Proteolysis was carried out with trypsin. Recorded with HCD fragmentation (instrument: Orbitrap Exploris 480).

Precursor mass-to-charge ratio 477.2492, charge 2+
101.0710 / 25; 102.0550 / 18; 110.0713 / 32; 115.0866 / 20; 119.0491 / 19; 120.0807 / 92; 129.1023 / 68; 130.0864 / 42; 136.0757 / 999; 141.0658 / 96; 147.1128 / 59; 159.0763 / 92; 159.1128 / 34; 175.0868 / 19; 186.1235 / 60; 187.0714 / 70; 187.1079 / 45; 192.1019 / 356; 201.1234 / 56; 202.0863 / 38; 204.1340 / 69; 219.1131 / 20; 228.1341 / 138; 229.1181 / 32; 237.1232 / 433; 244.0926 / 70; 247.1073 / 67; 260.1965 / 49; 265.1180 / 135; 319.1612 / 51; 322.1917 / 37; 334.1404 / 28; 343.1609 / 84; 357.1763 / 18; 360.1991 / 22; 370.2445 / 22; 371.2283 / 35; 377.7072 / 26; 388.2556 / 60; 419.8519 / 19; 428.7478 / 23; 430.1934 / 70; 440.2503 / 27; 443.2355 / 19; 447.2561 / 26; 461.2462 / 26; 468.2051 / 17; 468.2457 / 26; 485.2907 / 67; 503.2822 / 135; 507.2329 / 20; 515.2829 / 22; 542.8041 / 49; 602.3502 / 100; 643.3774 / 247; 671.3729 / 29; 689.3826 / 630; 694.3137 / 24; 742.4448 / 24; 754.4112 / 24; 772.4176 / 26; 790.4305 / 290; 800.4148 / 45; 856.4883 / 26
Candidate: YTSVDQLK, very strong, 99%
PTMs: none
Elemental formula: C42H68N10O15
Calculated mass: 952.4866 Da
Bond coverage: 7 of 7
Observed mass: 952.484 Da
Residues the ladder does not order: none
Fragment annotation: 101.0710 [Q immonium], 129.1023 [y1-H2O], 130.0864 [y1-NH3], 136.0757 [Y immonium], 147.1128 [y1], 159.1128 [internal SV-CO], 187.1079 [internal SV], 237.1232 [a2], 244.0926 [internal DQ], 247.1073 [b2-H2O], 260.1965 [y2], 265.1180 [b2], 334.1404 [b3-H2O], 343.1609 [internal VDQ], 357.1763 [internal DQL], 370.2445 [y3-H2O], 371.2283 [y3-NH3], 388.2556 [y3], 430.1934 [internal SVDQ], 468.2457 [precursor-H2O(2+)], 503.2822 [y4], 602.3502 [y5], 671.3729 [y6-H2O], 689.3826 [y6], 772.4176 [y7-H2O], 790.4305 [y7]